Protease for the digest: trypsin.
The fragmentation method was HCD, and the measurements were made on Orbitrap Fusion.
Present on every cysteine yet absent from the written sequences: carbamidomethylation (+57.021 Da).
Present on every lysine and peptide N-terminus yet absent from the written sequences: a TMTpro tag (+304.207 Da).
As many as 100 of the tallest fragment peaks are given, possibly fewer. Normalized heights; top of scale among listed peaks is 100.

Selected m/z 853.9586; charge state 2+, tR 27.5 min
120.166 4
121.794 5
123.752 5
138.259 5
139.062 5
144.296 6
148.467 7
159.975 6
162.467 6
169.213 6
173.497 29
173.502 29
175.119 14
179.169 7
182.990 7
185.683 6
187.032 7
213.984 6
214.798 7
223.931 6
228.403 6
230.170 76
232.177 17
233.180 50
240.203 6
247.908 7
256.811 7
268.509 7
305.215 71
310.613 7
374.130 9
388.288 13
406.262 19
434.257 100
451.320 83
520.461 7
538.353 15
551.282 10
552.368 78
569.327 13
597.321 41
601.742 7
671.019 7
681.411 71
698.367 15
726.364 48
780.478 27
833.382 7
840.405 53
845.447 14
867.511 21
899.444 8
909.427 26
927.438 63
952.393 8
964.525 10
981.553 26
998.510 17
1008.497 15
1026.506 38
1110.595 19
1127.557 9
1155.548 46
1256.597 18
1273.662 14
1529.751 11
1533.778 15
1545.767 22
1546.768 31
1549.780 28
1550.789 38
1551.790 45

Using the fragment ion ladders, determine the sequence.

At charge 2+, a precursor m/z of 853.9586 gives a neutral mass of 1705.903 Da.

y series from the C-terminal end, starting value H2O + H+ (19.018):
y1 451.320: +432.302 = K(+304.21)
y2 552.368: +101.048 = T
y3 681.411: +129.043 = E
y4 780.478: +99.067 = V
y5 867.511: +87.033 = S
y6 981.553: +114.042 = N
y7 1110.595: +129.042 = E
y8 1273.662: +163.067 = Y
The last y ion falls 433.25 short of MH+, which corresponds to E with the terminal +304.21

With a proton (1.007) as the starting point, the b ladder from the N-terminus reads:
b1 434.257: +433.250 = E with the terminal +304.21
b2 597.321: +163.064 = Y
b3 726.364: +129.043 = E
b4 840.405: +114.041 = N
b5 927.438: +87.033 = S
b6 1026.506: +99.068 = V
b7 1155.548: +129.042 = E
b8 1256.597: +101.049 = T
MH+ less water exceeds the last b ion by 432.30, corresponding to K(+304.21)

The matching sequence is EYENSVETK, which has a calculated mass of 1705.902 Da.

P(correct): 0.99
Ions assigned: b1 434.257, y1 451.320, y2 552.368, y3 681.411, tag ion 305.215, b5 927.438, b4 840.405, b3 726.364, b7 1155.548, b2 597.321, b6 1026.506, y4 780.478, b5-H2O 909.427, y6 981.553, y5 867.511, y7 1110.595, a1 406.262, b8 1256.597, a6 998.510, b6-H2O 1008.497, a3 698.367, y8 1273.662, p-NH3++ 845.447, a2 569.327, y6-NH3 964.525, a7 1127.557, a5 899.444